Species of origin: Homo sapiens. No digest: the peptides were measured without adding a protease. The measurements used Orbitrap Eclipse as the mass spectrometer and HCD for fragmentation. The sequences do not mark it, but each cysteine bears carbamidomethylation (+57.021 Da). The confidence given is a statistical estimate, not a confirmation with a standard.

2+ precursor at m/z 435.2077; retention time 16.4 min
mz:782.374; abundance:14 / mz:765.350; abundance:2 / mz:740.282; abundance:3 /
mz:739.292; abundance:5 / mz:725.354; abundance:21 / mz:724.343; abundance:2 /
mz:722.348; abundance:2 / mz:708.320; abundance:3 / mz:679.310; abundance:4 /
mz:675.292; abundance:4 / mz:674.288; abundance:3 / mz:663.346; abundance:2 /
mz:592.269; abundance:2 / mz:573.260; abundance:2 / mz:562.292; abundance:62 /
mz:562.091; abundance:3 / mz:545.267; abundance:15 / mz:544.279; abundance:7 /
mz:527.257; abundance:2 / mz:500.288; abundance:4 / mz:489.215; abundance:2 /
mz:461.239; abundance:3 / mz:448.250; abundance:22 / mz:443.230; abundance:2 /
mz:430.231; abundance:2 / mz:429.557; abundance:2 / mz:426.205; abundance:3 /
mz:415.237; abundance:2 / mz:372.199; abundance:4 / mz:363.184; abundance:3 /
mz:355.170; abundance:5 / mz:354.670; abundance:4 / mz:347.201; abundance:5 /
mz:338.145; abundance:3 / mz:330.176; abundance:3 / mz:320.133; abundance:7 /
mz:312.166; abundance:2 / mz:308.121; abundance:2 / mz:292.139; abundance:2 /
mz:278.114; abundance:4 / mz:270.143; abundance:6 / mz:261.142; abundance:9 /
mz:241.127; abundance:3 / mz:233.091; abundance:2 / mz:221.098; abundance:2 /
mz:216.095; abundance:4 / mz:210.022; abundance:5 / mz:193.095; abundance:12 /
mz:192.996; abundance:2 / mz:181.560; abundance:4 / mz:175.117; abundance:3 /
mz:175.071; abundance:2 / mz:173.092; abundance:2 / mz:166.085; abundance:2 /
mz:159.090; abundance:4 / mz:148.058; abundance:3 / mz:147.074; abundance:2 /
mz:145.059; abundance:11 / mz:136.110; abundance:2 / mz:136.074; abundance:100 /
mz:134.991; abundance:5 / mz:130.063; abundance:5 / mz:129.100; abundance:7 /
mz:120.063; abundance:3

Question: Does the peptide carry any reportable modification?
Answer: The answer is no.

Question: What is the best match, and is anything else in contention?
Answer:
#1 SGYNTRAT [0.99]

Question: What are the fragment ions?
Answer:
  136.074 immonium Y
  562.292 y5
  448.250 y4
  725.354 y6
  545.267 y5-NH3
  782.374 y7
  145.059 b2
  544.279 y5-H2O
  347.201 y3
  278.114 internal YN
  216.095 internal NT
  354.670 y6-NH3++
  372.199 internal NTR
  679.310 b6
  120.063 y1
  363.184 y6++
  708.320 y6-NH3
  330.176 y3-NH3
  426.205 parent-H2O++
  308.121 b3
  443.230 internal NTRA
  430.231 y4-H2O
  173.092 y2-H2O
  765.350 y7-NH3

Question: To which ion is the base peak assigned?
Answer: mz=136.074; ion=immonium Y; description=the immonium ion of tyrosine

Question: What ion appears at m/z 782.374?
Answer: For m/z 782.374, the assignment is y7: the last 7 residues (GYNTRAT), charge 1+.

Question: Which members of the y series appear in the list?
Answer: y1, y3, y4, y5, y6 and y7.

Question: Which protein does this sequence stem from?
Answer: Lysozyme C (LYZ, P61626), residues 54 to 61.